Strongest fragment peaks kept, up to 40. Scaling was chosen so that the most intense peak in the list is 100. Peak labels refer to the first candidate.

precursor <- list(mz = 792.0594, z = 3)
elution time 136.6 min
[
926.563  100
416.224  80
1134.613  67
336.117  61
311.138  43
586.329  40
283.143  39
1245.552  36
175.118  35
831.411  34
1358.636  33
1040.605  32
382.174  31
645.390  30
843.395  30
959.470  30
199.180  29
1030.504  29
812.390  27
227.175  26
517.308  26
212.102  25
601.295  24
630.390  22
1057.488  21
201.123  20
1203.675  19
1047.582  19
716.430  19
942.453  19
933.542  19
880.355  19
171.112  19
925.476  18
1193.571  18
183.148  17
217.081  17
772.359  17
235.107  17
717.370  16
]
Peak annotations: 175.118 [y_1], 416.224 [y_4], 586.329 [y_6], 717.370 [y_7], 831.411 [y_8], 959.470 [y_9], 1030.504 [y_10], 1193.571 [y_11], 601.295 [b_6], 812.390 [b_8], 925.476 [b_9]
Possible peptides:
1. FPAVGEPNIQQYAQNMGLPGSR | 99%
PTMs: none; Molecular formula: C104H160N30O32S; Theoretical neutral mass: 2373.1536 Da; Matched intensity: 29%; Bonds covered: 11 of 21; Protein's organism: Sparus aurata
Probably mixed in: FYAYNPLAGGLLTGK, 2+, precursor 792.93. Ions: 311.138 [b_2], 382.174 [b_3], 645.390 [y_7], 716.430 [y_8], 926.563 [y_10], 1040.605 [y_11], 1203.675 [y_12]

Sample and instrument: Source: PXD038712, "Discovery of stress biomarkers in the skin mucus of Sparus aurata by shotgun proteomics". Taxonomy: Sparus aurata. The sample: material: skin mucus; treatment: hypoxia. The proteins underwent trypsin digestion. Run on Q Exactive.